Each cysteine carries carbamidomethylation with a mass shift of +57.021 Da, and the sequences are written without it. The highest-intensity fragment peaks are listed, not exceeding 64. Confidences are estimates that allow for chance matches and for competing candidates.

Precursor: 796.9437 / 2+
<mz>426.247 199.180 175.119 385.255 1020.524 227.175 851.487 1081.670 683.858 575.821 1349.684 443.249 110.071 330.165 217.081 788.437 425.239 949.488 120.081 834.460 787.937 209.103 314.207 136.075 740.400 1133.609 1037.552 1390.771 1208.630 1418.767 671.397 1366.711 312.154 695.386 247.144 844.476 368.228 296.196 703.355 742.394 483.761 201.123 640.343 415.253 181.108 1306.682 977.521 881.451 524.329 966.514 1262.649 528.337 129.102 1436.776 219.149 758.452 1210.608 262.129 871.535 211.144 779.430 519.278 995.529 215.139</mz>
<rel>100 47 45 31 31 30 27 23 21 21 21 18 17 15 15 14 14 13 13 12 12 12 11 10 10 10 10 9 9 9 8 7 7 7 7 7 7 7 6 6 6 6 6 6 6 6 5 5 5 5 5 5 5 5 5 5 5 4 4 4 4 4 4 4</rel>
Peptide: LLSEIADYFRPLR, probability 0.99
Mods: none
Formula: C74H117N19O20
Calculated monoisotopic mass: 1591.8722 Da
Error: +0.4 ppm
Share of listed intensity explained: 82%
Bond coverage: 9 of 12
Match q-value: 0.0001
Source protein: Pyruvate carboxylase subunit B (pycB, L7VMY5)
Protein positions: 261-273
Organism: Thermoclostridium stercorarium
Residues the ladder does not order: Y8-R10, P11-L12
Peak labels: 120.081 (imm F), 136.075 (imm Y), 175.119 (y1), 199.180 (a2), 201.123 (LS internal), 211.144 (PL internal), 217.081 (SE internal), 227.175 (b2), 296.196 (b3-H2O), 312.154 (LSE-H2O internal), 314.207 (b3), 330.165 (LSE internal), 368.228 (y3-NH3), 385.255 (y3), 415.253 (a4), 425.239 (b4-H2O), 426.247 (y6++), 443.249 (b4), 483.761 (y7++), 519.278 (y8++), 524.329 (y4-NH3), 575.821 (y9++), 640.343 (y10++), 671.397 (y5-NH3), 683.858 (y11++), 740.400 (y12++), 742.394 (b7), 787.937 (p-H2O++), 788.437 (p-H2O++ 13C), 834.460 (y6-NH3), 851.487 (y6), 949.488 (y7-NH3), 966.514 (y7), 1020.524 (y8-NH3), 1037.552 (y8), 1133.609 (y9-NH3), 1208.630 (b10), 1262.649 (y10-NH3), 1349.684 (y11-NH3), 1366.711 (y11), 1390.771 (a12), 1418.767 (b12)

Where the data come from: Experimental condition: organism: SEM1b microbial consortium (Ruminiclostridium thermocellum, Coprothermobacter proteolyticus, Methanothermobacter thermautotrophicus and others); material: cells from culture; medium: spruce cellulose medium; time: 18 h. Protease for the digest: trypsin. Fragmentation by HCD; spectra measured on Q Exactive.